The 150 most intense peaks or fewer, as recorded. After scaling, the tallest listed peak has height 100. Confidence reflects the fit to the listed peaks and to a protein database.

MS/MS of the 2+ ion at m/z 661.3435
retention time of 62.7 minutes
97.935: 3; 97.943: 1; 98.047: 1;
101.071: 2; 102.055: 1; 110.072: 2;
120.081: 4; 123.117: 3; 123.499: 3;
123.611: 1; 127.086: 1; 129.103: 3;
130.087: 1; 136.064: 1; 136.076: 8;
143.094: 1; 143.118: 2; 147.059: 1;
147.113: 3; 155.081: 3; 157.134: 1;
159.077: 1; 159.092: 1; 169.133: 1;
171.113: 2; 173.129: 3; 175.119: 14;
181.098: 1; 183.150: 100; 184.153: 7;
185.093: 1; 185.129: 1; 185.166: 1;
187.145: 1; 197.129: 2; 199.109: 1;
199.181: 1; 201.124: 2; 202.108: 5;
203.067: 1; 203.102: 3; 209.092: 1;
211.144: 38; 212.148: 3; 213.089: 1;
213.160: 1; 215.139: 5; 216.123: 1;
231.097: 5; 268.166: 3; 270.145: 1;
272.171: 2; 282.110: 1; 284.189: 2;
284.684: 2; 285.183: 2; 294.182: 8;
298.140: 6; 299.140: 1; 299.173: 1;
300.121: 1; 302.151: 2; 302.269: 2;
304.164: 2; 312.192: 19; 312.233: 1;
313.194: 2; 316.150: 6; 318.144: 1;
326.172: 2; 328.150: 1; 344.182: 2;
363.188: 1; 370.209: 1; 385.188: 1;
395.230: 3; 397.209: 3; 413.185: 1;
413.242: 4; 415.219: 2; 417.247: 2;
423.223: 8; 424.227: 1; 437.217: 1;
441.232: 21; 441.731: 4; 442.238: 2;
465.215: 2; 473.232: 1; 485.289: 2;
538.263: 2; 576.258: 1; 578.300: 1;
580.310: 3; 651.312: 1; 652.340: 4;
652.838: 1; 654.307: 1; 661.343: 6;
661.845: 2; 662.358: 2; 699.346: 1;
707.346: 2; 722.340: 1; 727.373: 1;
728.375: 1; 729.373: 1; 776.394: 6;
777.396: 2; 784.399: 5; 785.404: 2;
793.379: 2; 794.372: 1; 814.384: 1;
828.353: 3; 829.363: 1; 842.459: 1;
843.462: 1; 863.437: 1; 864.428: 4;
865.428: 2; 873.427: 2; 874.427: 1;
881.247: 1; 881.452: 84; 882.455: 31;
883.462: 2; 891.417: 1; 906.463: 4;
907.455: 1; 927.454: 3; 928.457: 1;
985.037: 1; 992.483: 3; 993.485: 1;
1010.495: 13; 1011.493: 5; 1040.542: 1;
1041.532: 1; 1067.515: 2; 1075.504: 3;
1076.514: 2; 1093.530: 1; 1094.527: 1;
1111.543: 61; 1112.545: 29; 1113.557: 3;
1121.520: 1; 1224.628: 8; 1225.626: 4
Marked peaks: 102.06 [imm E] | 120.08 [imm F] | 127.09 [PG-CO internal] | 136.08 [imm Y] | 155.08 [PG internal] | 175.12 [y1] | 183.15 [a2] | 184.15 [a2 isotope] | 187.15 [IT-CO internal] | 197.13 [IT-H2O internal] | 203.10 [TE-CO internal] | 211.14 [b2] | 212.15 [b2 isotope] | 213.09 [TE-H2O internal] | 215.14 [IT internal] | 231.10 [TE internal] | 294.18 [b3-H2O] | 302.15 [PGF internal] | 304.16 [y2] | 312.19 [b3] | 313.19 [b3 isotope] | 326.17 [ITE-H2O internal] | 328.15 [TEP internal] | 344.18 [ITE internal] | 413.24 [a4] | 417.25 [y3] | 423.22 [b4-H2O] | 424.23 [FYL internal] | 441.23 [b4] | 442.24 [b4 isotope] | 465.22 [PGFY internal] | 578.30 [PGFYL internal] | 580.31 [y4] | 652.34 [precursor-H2O^2] | 652.84 [precursor-H2O^2 isotope] | 661.34 [precursor^2] | 661.85 [precursor^2 isotope] | 727.37 [y5] | 784.40 [y6] | 785.40 [y6 isotope] | 863.44 [y7-H2O] | 864.43 [y7-NH3] | 865.43 [y7-NH3 isotope] | 881.45 [y7] | 882.46 [y7 isotope] | 883.46 [y7 2nd isotope] | 992.48 [y8-H2O] | 993.49 [y8-H2O isotope] | 1010.50 [y8] | 1011.49 [y8 isotope] | 1093.53 [y9-H2O] | 1094.53 [y9-H2O isotope] | 1111.54 [y9] | 1112.55 [y9 isotope] | 1113.56 [y9 2nd isotope] | 1224.63 [y10] | 1225.63 [y10 isotope]
Candidates:
1) PITEPGFYLER - 99%
Formula: C62H92N14O18
Monoisotopic mass: 1320.6714 Da
Precursor error: +0.8 ppm
Intensity explained: 77%
Bond coverage: 10 of 10
Protein: Ribulose bisphosphate carboxylase small subunit (rbcS, P24395)
Species: Ectocarpus siliculosus
Precursor neutral mass: 1320.672 Da

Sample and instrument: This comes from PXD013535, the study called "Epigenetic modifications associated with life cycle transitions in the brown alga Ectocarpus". Organism: Ectocarpus siliculosus. Sample conditions: strain: Ec32; material: histones from isolated nuclei; extract: acid-extracted histones, SDS-PAGE gel band, protease digest. The protease used was trypsin. Instrument and fragmentation method: Q Exactive HF-X, HCD.